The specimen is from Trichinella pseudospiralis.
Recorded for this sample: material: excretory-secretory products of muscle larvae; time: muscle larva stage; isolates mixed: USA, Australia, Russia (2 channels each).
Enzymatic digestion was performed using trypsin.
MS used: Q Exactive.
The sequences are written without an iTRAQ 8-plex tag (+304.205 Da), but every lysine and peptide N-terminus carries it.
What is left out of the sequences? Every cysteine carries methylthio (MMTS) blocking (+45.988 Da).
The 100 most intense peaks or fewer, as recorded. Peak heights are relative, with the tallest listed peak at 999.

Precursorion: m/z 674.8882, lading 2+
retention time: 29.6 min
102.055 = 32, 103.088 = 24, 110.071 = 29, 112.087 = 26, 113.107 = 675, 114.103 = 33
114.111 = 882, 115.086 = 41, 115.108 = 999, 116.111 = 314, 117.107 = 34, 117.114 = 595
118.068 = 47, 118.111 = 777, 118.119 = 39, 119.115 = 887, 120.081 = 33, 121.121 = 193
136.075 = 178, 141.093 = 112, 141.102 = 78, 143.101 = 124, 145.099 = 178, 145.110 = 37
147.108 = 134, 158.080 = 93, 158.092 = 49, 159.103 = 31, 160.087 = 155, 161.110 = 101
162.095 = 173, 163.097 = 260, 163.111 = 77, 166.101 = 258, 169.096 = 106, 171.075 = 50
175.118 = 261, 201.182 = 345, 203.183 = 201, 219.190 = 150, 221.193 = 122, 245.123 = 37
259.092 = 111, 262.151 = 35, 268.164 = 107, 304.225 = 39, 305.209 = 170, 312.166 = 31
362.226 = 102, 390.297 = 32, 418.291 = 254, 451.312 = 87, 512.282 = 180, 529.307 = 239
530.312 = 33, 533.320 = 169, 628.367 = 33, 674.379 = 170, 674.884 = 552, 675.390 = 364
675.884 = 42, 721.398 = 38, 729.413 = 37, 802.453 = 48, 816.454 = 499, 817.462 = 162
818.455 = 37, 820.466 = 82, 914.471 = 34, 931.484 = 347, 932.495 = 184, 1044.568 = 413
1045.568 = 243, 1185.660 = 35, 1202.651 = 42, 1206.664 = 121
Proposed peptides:
  IDSTVPAVSR (very high, 99%)
PTMs: only the fixed ones
Elemental formula: C51[13C]7H101N16[15N]O19
Error: -3.4 ppm
Intensity explained: 67%
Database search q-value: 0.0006
Protein: Chymotrypsin-like elastase family member 1 (CELA1, A0A0V1G1I2)
Precursor neutral mass: 1347.762 Da
Fragment annotation:
| m/z | ion |
|---|---|
| 112.087 | imm R-NH3 |
| 113.107 | reporter ion |
| 114.103 | reporter ion |
| 114.111 | reporter ion |
| 115.108 | reporter ion |
| 116.111 | reporter ion |
| 117.107 | reporter ion |
| 117.114 | reporter ion |
| 118.111 | reporter ion |
| 118.119 | reporter ion |
| 119.115 | reporter ion |
| 121.121 | reporter ion |
| 158.092 | y1-NH3 |
| 175.118 | y1 |
| 245.123 | y2-NH3 |
| 262.151 | y2 |
| 268.164 | int. VPA |
| 305.209 | cleaved tag |
| 390.297 | a1 |
| 418.291 | b1 |
| 512.282 | y5-NH3 |
| 529.307 | y5 |
| 530.312 | y5 13C |
| 533.320 | b2 |
| 628.367 | y6 |
| 674.884 | p++ |
| 675.390 | p++ 13C |
| 721.398 | b4 |
| 729.413 | y7 |
| 802.453 | b5-H2O |
| 816.454 | y8 |
| 817.462 | y8 13C |
| 820.466 | b5 |
| 914.471 | y9-NH3 |
| 931.484 | y9 |
| 932.495 | y9 13C |